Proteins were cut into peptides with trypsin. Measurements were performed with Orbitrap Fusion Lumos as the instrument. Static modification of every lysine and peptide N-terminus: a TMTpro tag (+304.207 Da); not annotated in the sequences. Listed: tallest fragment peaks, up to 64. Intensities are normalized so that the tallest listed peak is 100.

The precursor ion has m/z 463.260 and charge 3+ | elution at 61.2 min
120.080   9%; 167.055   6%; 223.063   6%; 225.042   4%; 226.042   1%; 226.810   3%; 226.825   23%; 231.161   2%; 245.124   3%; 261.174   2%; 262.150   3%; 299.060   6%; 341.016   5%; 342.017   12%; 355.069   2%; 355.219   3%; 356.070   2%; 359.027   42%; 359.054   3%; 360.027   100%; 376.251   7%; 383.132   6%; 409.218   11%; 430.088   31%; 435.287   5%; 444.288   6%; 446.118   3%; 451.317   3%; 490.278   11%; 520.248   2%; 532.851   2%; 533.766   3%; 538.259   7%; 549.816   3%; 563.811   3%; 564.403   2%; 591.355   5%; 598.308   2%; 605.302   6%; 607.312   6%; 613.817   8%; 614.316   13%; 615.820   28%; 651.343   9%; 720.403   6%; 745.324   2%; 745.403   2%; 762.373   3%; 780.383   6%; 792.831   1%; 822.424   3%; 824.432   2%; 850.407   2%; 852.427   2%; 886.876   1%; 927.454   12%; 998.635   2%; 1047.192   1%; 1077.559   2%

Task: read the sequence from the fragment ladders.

Taking the precursor at m/z 463.260 with its charge of 3+, we get a neutral mass of 1386.758 Da.

Here is the y series, read from the C-terminus and starting from water plus a proton (19.018):
y2 262.150: +243.132 = perhaps R + S (order unknown)
y3 409.218: +147.068 = F
y4 538.259: +129.041 = E
y5 651.343: +113.084 = L/I
y6 780.383: +129.040 = E
y7 927.454: +147.071 = F
Between the last y ion and the whole peptide (MH+): 460.31 = R with the terminal +304.21

Sequence with mass gaps: RFELEF<gap 243.132>. Read L as L or I.

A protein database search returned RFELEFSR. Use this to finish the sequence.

Gap 243.132 -> SR (243.133)
Whole peptide: calculated 1386.758 Da, measured 1386.758.

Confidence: almost certain
Ion assignments: 120.08 Imm-F, 231.16 b1^2, 245.12 y2-NH3, 262.15 y2, 409.22 y3, 490.28 b5^2, 520.25 y4-H2O, 538.26 y4, 563.81 b6^2, 591.36 b2-NH3, 651.34 y5, 720.40 b3-NH3, 762.37 y6-H2O, 780.38 y6, 927.45 y7